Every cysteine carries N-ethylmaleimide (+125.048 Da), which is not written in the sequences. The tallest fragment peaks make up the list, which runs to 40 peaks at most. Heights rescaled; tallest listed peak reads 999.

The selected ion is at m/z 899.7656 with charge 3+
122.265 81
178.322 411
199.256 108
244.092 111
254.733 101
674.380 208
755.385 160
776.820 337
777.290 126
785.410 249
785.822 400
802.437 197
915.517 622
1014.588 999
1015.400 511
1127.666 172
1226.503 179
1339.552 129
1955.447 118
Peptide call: NECAAHYTPNAGDTIVLQAEDVLK (fairly high)
PTMs: only the fixed ones; Theoretical neutral mass: 2696.2752 Da; Precursor error: -0.1 ppm; Intensity explained: 79%; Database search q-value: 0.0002; Measured neutral mass: 2696.275 Da
Identified fragments:
244.092 → b2
674.380 → y6
776.820 → b14-H2O++
777.290 → b14-NH3++
785.410 → y7-NH3
785.822 → b14++
802.437 → y7
915.517 → y8
1014.588 → y9
1015.400 → b8
1127.666 → y10
1226.503 → b10

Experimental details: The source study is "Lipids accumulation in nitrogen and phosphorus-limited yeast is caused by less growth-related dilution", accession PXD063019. Organisms in this study: Yarrowia lipolytica and Rhodotorula toruloides. The sample: strain: IFO0880; material: cells; method: label-free data-dependent acquisition, Orbitrap Fusion Lumos. Digestion of the proteins employed trypsin. Frag. method: HCD.